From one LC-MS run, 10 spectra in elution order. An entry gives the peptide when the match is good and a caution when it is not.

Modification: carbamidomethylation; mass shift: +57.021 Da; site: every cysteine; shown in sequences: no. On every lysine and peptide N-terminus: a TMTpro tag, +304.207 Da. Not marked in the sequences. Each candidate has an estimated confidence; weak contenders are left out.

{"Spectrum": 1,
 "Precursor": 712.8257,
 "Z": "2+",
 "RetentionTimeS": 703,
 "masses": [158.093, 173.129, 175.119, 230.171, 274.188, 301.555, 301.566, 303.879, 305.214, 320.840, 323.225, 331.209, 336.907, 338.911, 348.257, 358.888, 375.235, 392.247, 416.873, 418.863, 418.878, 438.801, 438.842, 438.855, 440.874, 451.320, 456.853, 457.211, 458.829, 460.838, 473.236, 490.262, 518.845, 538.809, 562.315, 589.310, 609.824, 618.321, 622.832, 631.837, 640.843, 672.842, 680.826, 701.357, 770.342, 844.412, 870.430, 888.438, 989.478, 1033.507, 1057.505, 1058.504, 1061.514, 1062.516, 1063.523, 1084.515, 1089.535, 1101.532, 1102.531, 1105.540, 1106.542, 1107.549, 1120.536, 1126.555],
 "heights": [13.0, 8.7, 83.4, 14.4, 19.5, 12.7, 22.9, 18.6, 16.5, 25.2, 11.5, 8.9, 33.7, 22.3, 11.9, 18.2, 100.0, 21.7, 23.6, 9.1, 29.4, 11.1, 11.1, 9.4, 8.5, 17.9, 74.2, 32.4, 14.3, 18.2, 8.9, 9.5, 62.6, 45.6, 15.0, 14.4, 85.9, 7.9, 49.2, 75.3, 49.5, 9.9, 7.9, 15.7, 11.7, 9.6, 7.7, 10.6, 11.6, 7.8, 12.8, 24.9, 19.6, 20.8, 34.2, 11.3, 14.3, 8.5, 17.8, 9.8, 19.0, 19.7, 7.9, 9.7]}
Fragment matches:
158.093	y1-NH3
175.119	y1
274.188	y2
305.214	whole tag
375.235	y3
392.247	b1
473.236	y4-NH3
490.262	y4
562.315	b3-H3PO4
618.321	y5
680.826	prec-CH4SO 2+
701.357	y6-CH4SO
Sequences that fit:
- STS[Phospho]M[Oxidation]QDTVR [60%]
- ST[Phospho]SM[Oxidation]QDTVR [40%]
The fragments leave the site open.

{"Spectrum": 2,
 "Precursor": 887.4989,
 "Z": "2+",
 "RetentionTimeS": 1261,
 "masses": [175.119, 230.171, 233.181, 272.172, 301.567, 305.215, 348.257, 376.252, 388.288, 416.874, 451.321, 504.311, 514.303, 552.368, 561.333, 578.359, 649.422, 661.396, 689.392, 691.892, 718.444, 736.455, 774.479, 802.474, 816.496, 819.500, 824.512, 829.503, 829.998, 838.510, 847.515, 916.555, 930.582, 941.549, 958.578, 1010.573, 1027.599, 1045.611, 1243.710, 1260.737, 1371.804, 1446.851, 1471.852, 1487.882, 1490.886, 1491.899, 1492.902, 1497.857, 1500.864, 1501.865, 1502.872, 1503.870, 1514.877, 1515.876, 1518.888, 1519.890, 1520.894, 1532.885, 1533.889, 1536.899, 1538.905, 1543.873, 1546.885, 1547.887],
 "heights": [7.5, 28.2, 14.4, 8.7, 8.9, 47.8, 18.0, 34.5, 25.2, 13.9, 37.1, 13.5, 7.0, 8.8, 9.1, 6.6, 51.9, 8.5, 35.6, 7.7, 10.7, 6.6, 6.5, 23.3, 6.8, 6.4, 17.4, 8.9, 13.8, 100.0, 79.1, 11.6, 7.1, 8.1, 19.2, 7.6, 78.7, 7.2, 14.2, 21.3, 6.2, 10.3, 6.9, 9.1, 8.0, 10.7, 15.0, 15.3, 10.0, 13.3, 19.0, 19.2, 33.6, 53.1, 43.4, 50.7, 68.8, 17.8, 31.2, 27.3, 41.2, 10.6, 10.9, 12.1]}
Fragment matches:
305.215	whole tag
348.257	a1
376.252	b1
451.321	y1
504.311	b2
514.303	b7-H3PO4 2+
552.368	y2
561.333	b3
649.422	y3
661.396	a4
689.392	b4
718.444	y4-H3PO4
774.479	a5
802.474	b5
838.510	prec-H3PO4 2+
930.582	a6
941.549	b6-NH3
958.578	b6
1027.599	b7-H3PO4
Sequences that fit:
- AQGQIRS[Phospho]PTK [99%]

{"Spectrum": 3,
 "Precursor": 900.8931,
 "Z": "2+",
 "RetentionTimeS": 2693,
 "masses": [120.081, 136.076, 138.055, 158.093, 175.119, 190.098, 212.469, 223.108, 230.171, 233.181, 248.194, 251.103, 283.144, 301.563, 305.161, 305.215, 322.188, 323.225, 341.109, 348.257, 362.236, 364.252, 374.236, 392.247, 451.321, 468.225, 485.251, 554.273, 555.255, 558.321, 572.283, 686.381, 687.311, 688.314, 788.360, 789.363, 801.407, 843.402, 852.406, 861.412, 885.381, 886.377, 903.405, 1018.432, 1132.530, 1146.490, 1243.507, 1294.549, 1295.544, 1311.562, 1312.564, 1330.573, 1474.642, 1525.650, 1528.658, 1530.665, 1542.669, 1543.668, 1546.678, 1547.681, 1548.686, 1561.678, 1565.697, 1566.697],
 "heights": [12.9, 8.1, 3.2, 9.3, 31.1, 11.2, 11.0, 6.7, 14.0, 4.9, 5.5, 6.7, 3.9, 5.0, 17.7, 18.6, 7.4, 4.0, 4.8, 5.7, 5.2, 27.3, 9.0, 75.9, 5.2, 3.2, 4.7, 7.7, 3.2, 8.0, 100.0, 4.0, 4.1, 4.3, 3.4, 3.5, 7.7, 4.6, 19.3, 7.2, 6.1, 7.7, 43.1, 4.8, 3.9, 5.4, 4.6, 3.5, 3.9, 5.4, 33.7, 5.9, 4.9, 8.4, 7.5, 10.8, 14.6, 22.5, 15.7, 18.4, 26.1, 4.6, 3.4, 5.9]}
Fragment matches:
120.081	imm. F
136.076	imm. Y
158.093	y1-NH3
175.119	y1
223.108	internal SY-CO
251.103	internal SY
305.161	y2-NH3
305.215	whole tag
322.188	y2
364.252	a1
392.247	b1
468.225	y3-NH3
485.251	y3
554.273	y4-H2O
555.255	y4-NH3
558.321	b3-H3PO4
572.283	y4
686.381	b4-H3PO4
687.311	y5
788.360	y6
789.363	y6 isotope
801.407	b5-H3PO4
885.381	y7-NH3
1311.562	y11-H3PO4
Sequences that fit:
- SPS[Phospho]QDNTDSYFR [98%]

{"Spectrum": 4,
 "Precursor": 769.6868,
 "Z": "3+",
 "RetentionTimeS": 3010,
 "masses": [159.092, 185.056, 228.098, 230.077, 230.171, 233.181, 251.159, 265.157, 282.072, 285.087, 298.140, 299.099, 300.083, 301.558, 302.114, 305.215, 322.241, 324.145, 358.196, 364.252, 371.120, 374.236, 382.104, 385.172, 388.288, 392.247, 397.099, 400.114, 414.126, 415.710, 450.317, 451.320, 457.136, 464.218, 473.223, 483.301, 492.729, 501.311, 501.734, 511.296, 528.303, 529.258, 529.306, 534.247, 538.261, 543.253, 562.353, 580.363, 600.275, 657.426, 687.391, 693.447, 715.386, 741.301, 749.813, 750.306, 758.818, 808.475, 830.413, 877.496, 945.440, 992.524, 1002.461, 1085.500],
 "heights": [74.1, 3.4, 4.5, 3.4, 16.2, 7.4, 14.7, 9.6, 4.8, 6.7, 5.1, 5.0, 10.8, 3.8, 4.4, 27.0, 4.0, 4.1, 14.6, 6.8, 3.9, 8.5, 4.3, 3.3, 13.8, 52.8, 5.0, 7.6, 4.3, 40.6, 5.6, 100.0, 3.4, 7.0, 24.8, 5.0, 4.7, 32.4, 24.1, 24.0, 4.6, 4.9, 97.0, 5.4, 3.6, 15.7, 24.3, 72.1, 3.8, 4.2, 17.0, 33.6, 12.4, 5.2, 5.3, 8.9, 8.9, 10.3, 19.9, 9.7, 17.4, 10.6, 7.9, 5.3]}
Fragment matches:
159.092	imm. W
230.077	internal ND
265.157	b2 2+
302.114	internal WD
305.215	whole tag
324.145	internal HW
358.196	b3 2+
364.252	a1
392.247	b1
415.710	b4 2+
451.320	y1
464.218	b5-H2O 2+
473.223	b5 2+
492.729	b6-H2O 2+
501.311	a2
501.734	b6 2+
511.296	b2-H2O
529.306	b2
543.253	b7-H3PO4 2+
562.353	y2-H2O
580.363	y2
600.275	b8-H3PO4 2+
687.391	a3
693.447	y3
715.386	b3
758.818	b11-H3PO4 2+
808.475	y4
830.413	b4
877.496	y5-H2O
945.440	b5
992.524	y6-H2O
1002.461	b6
1085.500	b7-H3PO4
Sequences that fit:
- SHWDDGT[Phospho]NDSDLEK [80%]
- SHWDDGTNDS[Phospho]DLEK [20%]
The fragments leave the site open.

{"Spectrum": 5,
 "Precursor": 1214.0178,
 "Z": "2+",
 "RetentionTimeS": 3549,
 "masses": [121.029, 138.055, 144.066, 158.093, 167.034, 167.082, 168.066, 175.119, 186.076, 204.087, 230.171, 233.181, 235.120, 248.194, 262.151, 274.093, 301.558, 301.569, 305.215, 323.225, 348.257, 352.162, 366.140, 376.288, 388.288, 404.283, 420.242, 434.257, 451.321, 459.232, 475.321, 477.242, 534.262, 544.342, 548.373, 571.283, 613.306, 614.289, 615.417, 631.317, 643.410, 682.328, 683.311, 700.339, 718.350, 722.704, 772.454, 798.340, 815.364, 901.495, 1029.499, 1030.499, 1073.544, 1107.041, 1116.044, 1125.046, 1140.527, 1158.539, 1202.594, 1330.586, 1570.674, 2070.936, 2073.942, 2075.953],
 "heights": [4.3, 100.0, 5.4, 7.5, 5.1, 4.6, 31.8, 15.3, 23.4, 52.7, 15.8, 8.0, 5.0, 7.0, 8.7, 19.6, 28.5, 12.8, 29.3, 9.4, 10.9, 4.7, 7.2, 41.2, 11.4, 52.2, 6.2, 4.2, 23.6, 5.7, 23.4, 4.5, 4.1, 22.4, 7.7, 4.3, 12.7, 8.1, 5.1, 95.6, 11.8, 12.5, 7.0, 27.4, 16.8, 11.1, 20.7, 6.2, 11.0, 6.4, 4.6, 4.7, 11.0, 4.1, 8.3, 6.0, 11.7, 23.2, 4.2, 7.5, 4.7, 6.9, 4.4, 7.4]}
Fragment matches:
158.093	y1-NH3
175.119	y1
262.151	y2
305.215	whole tag
376.288	a1
404.283	b1
459.232	y4-H2O
475.321	b2
477.242	y4
534.262	y5
544.342	b3-H3PO4
613.306	y6-H2O
614.289	y6-NH3
631.317	y6
643.410	b4-H3PO4
700.339	y7-H3PO4
772.454	b5-H3PO4
815.364	y8-H3PO4
901.495	b6-H3PO4
1029.499	y10-H3PO4
1030.499	y10-H3PO4 isotope
1073.544	b8-H3PO4
1158.539	y11-H3PO4
1202.594	b9-H3PO4
1330.586	y13-H3PO4
Sequences that fit:
- VAS[Phospho]VEEGDETLDS[Phospho]PGSQSR [70%]
- VAS[Phospho]VEEGDET[Phospho]LDSPGSQSR [25%]
The fragments leave the site open.

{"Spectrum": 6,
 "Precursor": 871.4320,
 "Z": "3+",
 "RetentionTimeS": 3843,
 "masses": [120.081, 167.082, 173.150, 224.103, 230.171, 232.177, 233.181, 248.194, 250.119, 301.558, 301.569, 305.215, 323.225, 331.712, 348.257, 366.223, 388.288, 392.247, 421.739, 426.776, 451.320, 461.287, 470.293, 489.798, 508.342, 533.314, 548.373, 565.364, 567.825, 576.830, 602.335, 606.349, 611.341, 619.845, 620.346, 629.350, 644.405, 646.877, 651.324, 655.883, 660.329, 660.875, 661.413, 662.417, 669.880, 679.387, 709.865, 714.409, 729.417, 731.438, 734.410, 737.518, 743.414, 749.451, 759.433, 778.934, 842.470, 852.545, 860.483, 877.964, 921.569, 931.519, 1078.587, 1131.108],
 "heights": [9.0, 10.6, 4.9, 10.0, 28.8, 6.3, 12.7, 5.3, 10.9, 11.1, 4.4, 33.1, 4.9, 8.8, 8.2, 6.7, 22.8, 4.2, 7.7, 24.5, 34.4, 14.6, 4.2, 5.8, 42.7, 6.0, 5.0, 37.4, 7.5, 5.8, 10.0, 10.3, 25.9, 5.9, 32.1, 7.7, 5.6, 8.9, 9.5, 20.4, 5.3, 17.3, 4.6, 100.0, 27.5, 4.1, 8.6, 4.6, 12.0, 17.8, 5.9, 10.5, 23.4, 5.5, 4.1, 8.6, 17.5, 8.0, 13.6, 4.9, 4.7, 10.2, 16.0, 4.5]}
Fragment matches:
120.081	imm. F
305.215	whole tag
331.712	y4 2+
366.223	y5-H3PO4 2+
426.776	b2 2+
451.320	y1
461.287	b3-H3PO4 2+
489.798	b4-H3PO4 2+
508.342	y2
533.314	b5-H3PO4 2+
565.364	y3
576.830	b6-H3PO4 2+
620.346	b7-H3PO4 2+
644.405	y4-H2O
660.329	b7-H2O 2+
662.417	y4
669.880	b8-H3PO4 2+
709.865	b8-H2O 2+
731.438	y5-H3PO4
737.518	b1
743.414	b9-H3PO4 2+
778.934	b10-H3PO4 2+
852.545	b2
860.483	y6-H3PO4
921.569	b3-H3PO4
931.519	y7-H3PO4
1078.587	y8-H3PO4
Sequences that fit:
- KDS[Phospho]GSSSVFAES[Phospho]PGGK [95%]

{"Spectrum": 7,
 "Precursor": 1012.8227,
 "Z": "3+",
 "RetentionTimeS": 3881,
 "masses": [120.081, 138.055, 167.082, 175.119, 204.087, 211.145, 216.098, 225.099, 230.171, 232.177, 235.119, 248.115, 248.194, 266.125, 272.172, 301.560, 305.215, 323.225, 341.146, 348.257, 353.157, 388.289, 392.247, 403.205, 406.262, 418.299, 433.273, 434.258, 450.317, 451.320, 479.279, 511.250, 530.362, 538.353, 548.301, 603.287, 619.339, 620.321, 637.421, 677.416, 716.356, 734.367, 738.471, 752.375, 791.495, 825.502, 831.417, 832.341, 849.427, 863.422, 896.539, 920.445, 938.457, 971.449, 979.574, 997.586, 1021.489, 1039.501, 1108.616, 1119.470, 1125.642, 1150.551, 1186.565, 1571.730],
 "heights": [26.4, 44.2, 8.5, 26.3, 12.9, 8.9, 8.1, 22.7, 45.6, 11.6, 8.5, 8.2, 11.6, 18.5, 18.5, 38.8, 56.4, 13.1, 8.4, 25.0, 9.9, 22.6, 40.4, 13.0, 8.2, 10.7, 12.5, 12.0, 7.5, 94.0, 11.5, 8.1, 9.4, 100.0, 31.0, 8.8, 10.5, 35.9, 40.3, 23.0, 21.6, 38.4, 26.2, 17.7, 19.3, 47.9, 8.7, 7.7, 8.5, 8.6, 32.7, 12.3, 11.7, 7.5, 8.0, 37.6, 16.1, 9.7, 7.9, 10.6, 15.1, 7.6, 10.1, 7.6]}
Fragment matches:
120.081	imm. F
216.098	internal SQ
225.099	internal SH
266.125	internal HQ
305.215	whole tag
353.157	internal QSH
392.247	b1
451.320	y1
479.279	b2
538.353	y2
548.301	b3-H3PO4
619.339	b4-H3PO4
637.421	y3
734.367	b5-H3PO4
738.471	y4
825.502	y5
832.341	b5
896.539	y6
938.457	b7-H3PO4
971.449	b16-H3PO4 2+
979.574	y7-H2O
997.586	y7
1039.501	b8-H3PO4
1108.616	y8-NH3
1119.470	b8-H2O
1125.642	y8
1186.565	b9-H3PO4
Sequences that fit:
- SSS[Phospho]ADFGTFSTSQSHQTASTVSK [95%]

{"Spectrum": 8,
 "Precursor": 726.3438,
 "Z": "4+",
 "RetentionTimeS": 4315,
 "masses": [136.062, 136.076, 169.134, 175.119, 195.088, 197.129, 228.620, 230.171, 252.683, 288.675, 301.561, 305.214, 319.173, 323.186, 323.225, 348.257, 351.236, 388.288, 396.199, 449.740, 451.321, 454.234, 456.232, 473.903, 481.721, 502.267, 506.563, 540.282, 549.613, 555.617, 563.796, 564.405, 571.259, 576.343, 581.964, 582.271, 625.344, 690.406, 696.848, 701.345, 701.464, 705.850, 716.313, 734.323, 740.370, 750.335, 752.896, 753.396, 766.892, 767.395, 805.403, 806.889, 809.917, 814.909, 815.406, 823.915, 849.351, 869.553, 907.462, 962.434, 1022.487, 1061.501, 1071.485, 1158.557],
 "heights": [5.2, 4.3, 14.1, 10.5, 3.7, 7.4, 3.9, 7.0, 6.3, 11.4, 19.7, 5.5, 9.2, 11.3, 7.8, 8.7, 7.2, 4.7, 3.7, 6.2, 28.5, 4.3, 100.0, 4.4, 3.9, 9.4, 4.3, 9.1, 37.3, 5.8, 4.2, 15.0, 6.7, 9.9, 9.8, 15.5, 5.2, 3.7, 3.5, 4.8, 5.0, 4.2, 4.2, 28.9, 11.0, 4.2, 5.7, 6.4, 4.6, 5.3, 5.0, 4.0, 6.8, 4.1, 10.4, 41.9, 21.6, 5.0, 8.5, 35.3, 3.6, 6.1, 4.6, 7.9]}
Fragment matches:
136.076	imm. Y
169.134	internal PV-CO
175.119	y1
195.088	internal HG
197.129	internal PV
228.620	y4 2+
288.675	b2 2+
305.214	whole tag
319.173	y3
323.186	b3-H3PO4 2+
454.234	b5-H3PO4 2+
456.232	y4
481.721	y8 2+
506.563	b10 3+
571.259	y5
576.343	b2
582.271	b12 3+
716.313	y6-H2O
734.323	y6
750.335	b10-H2O 2+
766.892	b11-H3PO4 2+
767.395	b11-H3PO4 2+ isotope
823.915	b12-H3PO4 2+
849.351	y7
907.462	b5-H3PO4
962.434	y8
1022.487	b6-H3PO4
1061.501	y9
1158.557	y10
Sequences that fit:
- RDS[Phospho]FDDRGPSLNPVLDYDHGSR [99%]

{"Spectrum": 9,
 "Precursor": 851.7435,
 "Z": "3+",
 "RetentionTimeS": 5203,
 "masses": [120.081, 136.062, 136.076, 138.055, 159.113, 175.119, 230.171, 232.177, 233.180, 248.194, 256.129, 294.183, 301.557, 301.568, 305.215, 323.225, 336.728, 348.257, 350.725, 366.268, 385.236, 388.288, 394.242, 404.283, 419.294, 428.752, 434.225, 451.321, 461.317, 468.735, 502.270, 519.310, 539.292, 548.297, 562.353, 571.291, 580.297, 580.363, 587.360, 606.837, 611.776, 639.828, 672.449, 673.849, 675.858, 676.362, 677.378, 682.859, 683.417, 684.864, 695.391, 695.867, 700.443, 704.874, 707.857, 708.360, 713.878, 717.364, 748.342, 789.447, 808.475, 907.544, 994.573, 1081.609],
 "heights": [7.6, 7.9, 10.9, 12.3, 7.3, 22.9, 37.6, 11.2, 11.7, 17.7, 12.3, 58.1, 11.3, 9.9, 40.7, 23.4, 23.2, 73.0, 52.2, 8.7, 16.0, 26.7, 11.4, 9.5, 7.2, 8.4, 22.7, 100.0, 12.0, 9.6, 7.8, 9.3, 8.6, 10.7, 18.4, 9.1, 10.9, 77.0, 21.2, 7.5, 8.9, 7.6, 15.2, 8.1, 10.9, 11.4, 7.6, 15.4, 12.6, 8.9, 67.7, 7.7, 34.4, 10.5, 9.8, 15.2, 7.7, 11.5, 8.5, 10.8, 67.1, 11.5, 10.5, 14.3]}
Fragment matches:
294.183	b3-H3PO4 2+
305.215	whole tag
350.725	b4-H3PO4 2+
434.225	b5-H3PO4 2+
451.321	y1
461.317	b1
562.353	y2-H2O
580.363	y2
587.360	b3-H3PO4
677.378	y3-H2O
695.391	y3
700.443	b4-H3PO4
808.475	y4
907.544	y5
994.573	y6
1081.609	y7
Sequences that fit:
- RGS[Phospho]IS[Phospho]SM[Oxidation]SSVSSVLDEK [35%]
- RGS[Phospho]ISSM[Oxidation]S[Phospho]SVSSVLDEK [25%]
- RGS[Phospho]ISSM[Oxidation]SS[Phospho]VSSVLDEK [25%]
- RGS[Phospho]ISS[Phospho]M[Oxidation]SSVSSVLDEK [15%]
The fragments leave the site open.

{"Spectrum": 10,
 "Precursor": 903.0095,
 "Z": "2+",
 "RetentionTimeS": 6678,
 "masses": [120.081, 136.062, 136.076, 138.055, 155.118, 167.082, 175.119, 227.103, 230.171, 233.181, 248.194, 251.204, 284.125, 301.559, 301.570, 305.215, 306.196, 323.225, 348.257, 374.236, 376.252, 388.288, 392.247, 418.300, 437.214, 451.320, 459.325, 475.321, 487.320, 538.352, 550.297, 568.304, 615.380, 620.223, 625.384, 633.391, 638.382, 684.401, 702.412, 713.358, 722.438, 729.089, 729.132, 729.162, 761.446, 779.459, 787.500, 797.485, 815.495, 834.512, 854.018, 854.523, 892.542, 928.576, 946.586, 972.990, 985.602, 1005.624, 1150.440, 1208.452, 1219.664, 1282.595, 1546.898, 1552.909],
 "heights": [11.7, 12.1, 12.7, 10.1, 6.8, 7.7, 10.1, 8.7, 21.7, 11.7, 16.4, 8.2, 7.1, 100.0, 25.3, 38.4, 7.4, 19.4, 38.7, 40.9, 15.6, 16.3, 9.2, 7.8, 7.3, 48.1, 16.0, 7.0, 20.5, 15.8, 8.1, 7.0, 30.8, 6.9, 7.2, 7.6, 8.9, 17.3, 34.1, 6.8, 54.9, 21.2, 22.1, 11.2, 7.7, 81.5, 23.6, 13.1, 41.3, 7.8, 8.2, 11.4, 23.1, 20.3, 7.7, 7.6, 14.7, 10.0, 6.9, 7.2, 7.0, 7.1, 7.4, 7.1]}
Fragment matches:
305.215	whole tag
451.320	y1
487.320	b2-H3PO4
538.352	y2
615.380	b3-H3PO4
625.384	y3
702.412	b4-H3PO4
713.358	b3
722.438	y4
761.446	y5-H2O
779.459	y5
815.495	b5-H3PO4
854.018	prec-H3PO4 2+
854.523	prec-H3PO4 2+ isotope
892.542	y6
928.576	b6-H3PO4
985.602	b7-H3PO4
1005.624	y7
Sequences that fit:
- S[Phospho]LQSLLGPSSK [80%]
- SLQS[Phospho]LLGPSSK [20%]
The fragments leave the site open.

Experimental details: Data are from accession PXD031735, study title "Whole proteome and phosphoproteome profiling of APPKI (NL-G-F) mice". Species of origin: Mus musculus. Brain proteome and phosphoproteome of APP knock-in (NL-G-F) mice were profiled with TMT labelling and compared with wild type controls to understand molecular changes in amyloid pathology. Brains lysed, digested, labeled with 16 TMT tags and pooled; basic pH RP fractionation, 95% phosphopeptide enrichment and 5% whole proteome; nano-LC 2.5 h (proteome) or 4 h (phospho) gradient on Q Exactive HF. Experimental condition: material: brain. Cleaved with trypsin. The instrument in this experiment was Q Exactive HF; ions were fragmented by HCD.